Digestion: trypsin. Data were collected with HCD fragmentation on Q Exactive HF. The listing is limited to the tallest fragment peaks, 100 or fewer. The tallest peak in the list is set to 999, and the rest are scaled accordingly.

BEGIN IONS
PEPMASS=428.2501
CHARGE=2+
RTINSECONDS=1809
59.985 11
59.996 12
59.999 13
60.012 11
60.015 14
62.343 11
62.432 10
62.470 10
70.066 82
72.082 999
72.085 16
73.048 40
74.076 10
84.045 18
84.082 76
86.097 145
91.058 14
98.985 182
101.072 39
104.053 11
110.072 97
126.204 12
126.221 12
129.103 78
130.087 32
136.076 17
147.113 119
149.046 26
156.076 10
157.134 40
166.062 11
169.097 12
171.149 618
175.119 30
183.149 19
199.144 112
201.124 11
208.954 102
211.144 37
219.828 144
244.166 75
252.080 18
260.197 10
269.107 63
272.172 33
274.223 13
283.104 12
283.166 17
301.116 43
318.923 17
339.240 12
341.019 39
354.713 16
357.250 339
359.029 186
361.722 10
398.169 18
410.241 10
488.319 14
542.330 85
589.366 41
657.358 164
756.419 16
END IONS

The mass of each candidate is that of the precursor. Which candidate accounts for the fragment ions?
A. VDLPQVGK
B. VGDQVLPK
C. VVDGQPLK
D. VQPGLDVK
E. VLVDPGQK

Option: C; peptide: VVDGQPLK. Totals of matched b and y ions: 2 for A, 4 for B, 7 for C, 2 for D and 2 for E.

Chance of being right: 99%
Marked peaks:
- 70.066: imm(P)
- 72.082: imm(V)
- 84.045: imm(Q-NH3)
- 84.082: imm(K-NH3)
- 86.097: imm(L/I)
- 101.072: imm(Q)
- 129.103: y1-H2O
- 130.087: y1-NH3
- 147.113: y1
- 171.149: a2
- 183.149: PL-CO internal
- 199.144: b2
- 211.144: PL internal
- 260.197: y2
- 301.116: DGQ internal
- 339.240: y3-H2O
- 357.250: y3
- 398.169: DGQP internal
- 542.330: y5
- 657.358: y6
- 756.419: y7